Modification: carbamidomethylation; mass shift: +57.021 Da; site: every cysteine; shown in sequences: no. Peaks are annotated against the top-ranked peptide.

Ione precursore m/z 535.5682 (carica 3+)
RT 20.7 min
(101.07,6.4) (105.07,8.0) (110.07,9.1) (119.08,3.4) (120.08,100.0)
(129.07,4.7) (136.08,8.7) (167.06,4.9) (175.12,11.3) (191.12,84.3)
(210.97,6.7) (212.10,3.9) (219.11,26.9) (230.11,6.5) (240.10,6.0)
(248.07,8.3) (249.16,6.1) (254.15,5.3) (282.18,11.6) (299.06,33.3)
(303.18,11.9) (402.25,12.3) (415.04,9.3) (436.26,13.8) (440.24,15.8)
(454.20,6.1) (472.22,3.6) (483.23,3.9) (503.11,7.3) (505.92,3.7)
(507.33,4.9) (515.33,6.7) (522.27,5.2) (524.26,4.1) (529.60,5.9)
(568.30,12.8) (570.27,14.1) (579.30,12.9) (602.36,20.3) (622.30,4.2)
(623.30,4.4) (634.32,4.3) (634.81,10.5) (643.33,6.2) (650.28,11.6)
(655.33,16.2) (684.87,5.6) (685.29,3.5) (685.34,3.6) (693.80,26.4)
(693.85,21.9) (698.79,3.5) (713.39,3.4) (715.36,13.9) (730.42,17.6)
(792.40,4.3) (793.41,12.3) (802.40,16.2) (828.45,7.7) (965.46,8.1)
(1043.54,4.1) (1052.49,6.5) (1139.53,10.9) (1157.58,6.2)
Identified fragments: 175.12: y(1) | 303.18: y(2) | 440.24: y(3) | 568.30: y(4) | 655.33: y(5) | 802.40: y(6) | 965.46: y(7) | 483.23: y(7) 2+ | 1052.49: y(8) | 1139.53: y(9) | 570.27: y(9) 2+ | 650.28: y(10) 2+ | 693.80: y(11) 2+ | 219.11: b(2) | 191.12: a(2) | 248.07: internal SC | 101.07: immonium Q | 110.07: immonium H | 120.08: immonium F | 136.08: immonium Y
ID: AFSCSSYFSQHQR [99%]
Modifications: only the fixed ones; Elemental formula: C69H97N21O22S; Protein: Zinc finger protein 829 (ZNF829, Q3KNS6); Residues: 220-232; Precursor neutral mass: 1603.683 Da

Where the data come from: Source species: Homo sapiens. Sample conditions: strain: U2OS; material: cells; method: Q Exactive HF; fraction: F5. Proteins were subjected to digestion with trypsin. The peptide ions were fragmented by HCD.